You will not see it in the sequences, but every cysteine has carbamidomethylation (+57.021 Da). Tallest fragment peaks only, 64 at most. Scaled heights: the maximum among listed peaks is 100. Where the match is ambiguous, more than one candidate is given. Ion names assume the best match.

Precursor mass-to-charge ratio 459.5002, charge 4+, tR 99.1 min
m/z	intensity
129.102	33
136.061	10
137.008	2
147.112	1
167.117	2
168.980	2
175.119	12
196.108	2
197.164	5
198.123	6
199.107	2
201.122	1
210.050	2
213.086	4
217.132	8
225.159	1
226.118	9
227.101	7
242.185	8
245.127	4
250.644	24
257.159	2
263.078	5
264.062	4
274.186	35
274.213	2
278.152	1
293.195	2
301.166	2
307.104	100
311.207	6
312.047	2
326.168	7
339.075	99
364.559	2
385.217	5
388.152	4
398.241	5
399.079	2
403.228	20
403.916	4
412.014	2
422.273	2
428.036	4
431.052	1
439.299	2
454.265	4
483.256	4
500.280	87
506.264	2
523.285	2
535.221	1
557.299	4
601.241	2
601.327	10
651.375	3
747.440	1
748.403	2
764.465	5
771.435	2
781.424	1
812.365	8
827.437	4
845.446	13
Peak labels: 175.119 y1 +R | 274.186 y2 +V | 403.228 y3 +E | 500.280 y4 +P | 250.644 y4++ | 601.327 y5 +T | 301.166 y5++ | 845.446 y7 +PF | 242.185 b2 +KL | 257.159 y2-NH3 | 385.217 y3-H2O | 483.256 y4-NH3 | 827.437 y7-H2O | 225.159 b2-NH3 | 311.207 b3-H3PO4 | 439.299 b4-H3PO4 | 651.375 b6-H3PO4 | 764.465 b7-H3PO4 | 326.168 internal PDL | 454.265 internal KPDL
Best candidate: KLS(ph)KPDLKPFTPEVR, probability 0.50; else KIS(ph)KPDLKPFTPEVR, probability 0.50

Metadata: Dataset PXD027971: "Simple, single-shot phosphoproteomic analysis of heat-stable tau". The study's record names Macaca mulatta and Rattus norvegicus. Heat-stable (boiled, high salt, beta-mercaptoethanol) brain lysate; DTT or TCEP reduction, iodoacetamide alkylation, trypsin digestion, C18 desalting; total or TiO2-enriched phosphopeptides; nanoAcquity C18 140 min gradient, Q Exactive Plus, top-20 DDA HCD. Digestion was done with trypsin.